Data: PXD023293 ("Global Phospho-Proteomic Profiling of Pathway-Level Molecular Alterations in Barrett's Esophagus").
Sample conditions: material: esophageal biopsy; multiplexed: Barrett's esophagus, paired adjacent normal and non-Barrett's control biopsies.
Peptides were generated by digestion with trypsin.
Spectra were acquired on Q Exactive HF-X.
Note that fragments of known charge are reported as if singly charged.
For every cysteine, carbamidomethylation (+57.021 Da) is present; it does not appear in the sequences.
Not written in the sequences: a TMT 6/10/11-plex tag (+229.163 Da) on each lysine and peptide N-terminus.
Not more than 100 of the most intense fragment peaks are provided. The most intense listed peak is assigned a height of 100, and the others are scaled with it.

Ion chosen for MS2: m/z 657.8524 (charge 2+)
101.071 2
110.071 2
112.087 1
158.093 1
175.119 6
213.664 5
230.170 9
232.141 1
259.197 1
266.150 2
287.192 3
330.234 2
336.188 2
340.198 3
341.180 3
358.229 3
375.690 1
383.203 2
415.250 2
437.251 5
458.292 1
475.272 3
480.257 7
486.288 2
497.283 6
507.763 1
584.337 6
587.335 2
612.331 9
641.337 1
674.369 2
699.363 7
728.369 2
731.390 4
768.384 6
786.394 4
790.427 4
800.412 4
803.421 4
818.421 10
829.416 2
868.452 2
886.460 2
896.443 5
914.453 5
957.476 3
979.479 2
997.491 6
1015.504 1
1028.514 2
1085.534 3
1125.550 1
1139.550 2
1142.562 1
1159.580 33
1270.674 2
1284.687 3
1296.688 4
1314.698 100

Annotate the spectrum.
y1 +R: 175.12
y2 +G: 232.14
y5 +PPA: 497.28
y7 +GS: 641.34
y8 +S: 728.37
y9 +T: 829.42
y11 +GA: 957.48
y12 +A: 1028.51
b1 +G: 287.19
b2 +A: 358.23
b3 +G: 415.25
b4 +A: 486.29
b5 +T: 587.34
b6 +S: 674.37
b7 +G: 731.39
b8 +S: 818.42
y1-NH3: 158.09
y4-NH3: 383.20
y5-NH3: 480.26
b8-H2O: 800.41
a1: 259.20
a2: 330.23
a4: 458.29
a8: 790.43
parent: 1314.70
internal PPA: 266.15
Imm-R-NH3: 112.09
whole tag: 230.17

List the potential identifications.
GAGATSGSPPAGR
Estimated probability: 0.99

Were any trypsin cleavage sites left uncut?
Count: 0.

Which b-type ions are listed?
b1, b2, b3, b4, b5, b6, b7 and b8.

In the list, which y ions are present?
y1, y2, y5, y7, y8, y9, y11 and y12.

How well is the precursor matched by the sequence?
Since the calculated m/z is 657.8518, the error works out to +0.9 ppm.